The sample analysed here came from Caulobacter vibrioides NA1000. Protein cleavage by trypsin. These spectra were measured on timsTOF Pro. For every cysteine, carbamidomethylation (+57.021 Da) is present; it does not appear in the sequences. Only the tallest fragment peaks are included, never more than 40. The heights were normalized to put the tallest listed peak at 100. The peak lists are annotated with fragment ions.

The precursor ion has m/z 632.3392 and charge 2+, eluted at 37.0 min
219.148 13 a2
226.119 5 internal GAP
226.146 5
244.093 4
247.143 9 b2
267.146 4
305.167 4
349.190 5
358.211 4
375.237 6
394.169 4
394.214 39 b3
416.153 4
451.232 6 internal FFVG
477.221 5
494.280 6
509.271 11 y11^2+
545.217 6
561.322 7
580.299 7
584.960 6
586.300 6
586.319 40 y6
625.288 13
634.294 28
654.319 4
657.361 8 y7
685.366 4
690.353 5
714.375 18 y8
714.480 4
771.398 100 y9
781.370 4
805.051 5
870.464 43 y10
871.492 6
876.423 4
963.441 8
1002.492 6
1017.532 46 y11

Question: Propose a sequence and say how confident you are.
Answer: VFFVGGAPGVGEK
ID confidence: near certain
Alternative assignments: none

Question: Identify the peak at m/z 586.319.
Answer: The ion at m/z 586.319 is y6, corresponding to the last 6 residues (PGVGEK), charge 1+.

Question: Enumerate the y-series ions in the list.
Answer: y6, y7, y8, y9, y10 and y11.

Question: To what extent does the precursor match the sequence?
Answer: The m/z calculates to 632.3402, so the error is -1.6 ppm.